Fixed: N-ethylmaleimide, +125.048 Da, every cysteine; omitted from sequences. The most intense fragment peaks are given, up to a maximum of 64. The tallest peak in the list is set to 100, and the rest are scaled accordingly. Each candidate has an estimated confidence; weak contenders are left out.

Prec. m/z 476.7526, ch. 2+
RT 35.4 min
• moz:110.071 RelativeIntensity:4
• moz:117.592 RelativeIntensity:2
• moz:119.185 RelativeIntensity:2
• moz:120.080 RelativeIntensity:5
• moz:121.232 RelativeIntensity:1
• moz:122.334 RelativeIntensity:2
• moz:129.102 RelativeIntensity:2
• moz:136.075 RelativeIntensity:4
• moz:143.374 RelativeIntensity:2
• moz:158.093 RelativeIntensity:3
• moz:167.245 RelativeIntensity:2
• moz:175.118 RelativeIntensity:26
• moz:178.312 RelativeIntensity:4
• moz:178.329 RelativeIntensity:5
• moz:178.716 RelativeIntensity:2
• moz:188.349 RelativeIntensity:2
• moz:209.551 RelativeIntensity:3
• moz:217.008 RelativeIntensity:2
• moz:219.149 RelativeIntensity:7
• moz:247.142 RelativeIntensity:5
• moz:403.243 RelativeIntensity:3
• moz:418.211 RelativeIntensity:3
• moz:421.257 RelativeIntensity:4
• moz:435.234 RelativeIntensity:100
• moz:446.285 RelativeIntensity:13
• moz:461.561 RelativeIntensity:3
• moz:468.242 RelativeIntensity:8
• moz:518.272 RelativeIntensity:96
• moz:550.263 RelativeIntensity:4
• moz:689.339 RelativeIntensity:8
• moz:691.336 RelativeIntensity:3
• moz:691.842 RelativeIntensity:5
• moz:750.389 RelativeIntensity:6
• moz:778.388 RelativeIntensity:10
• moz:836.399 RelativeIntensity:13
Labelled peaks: 175.118 y1 | 435.234 y3 | 550.263 y4 | 247.142 b2 | 403.243 b3 | 518.272 b4 | 778.388 b6 | 158.093 y1-NH3 | 418.211 y3-NH3 | 689.339 y5-NH3 | 836.399 y6-NH3 | 219.149 a2 | 750.389 a6 | 468.242 p-NH3²⁺ | 120.080 imm(F) | 136.075 imm(Y)
Proposed peptide: VFRDPYR (good, 90%)
PTMs: none | Formula: C44H65N13O11 | Precursor mass error: -2.1 ppm | Matched intensity: 82% | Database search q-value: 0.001 | Protein's organism: Rhodotorula toruloides | Precursor neutral mass: 951.491 Da | Termini: one end was not made by the enzyme | Order taken from the database: V1-F2, P5-Y6

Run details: The study covers Yarrowia lipolytica and Rhodotorula toruloides. Conditions of this sample: strain: IFO0880; material: cells; method: label-free data-dependent acquisition, Orbitrap Fusion Lumos. Enzymatic digestion was performed using trypsin. Frag. method: HCD.